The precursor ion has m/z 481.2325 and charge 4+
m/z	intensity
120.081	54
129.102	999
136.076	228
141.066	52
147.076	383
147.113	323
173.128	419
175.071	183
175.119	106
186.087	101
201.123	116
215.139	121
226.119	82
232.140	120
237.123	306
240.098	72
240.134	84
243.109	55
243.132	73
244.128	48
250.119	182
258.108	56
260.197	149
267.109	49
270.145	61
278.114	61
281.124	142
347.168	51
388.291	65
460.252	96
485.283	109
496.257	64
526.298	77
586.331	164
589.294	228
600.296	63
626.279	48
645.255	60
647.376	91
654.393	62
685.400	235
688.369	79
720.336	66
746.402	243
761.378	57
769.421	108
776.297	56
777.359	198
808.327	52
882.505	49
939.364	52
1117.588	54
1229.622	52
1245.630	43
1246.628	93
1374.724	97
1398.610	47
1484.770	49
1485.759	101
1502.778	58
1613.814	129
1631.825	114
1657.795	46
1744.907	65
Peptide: TYDRDNSGMIDKHELK
Chance of being right: 90%
Modifications: none | Chemical formula: C80H128N24O29S | Monoisotopic mass: 1920.9000 Da | Mass error: +0.5 ppm | Explained intensity: 30% | Bond coverage: 7 of 15 | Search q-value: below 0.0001
Matched peaks: y1 at 147.113, y2 at 260.197, y4 at 526.298, y5 at 654.393, y6 at 769.421, y7 at 882.505, y14 at 1657.795, y1-H2O at 129.102, a2 at 237.123, imm. Y at 136.076

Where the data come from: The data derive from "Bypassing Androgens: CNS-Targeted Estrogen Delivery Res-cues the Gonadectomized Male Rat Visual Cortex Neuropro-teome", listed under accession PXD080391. Source organism: Rattus norvegicus. Recorded for this sample: strain: Brown Norway; material: visual cortex; treatment: orchiectomy. Protease for the digest: trypsin. Data acquired on Orbitrap Exploris 480.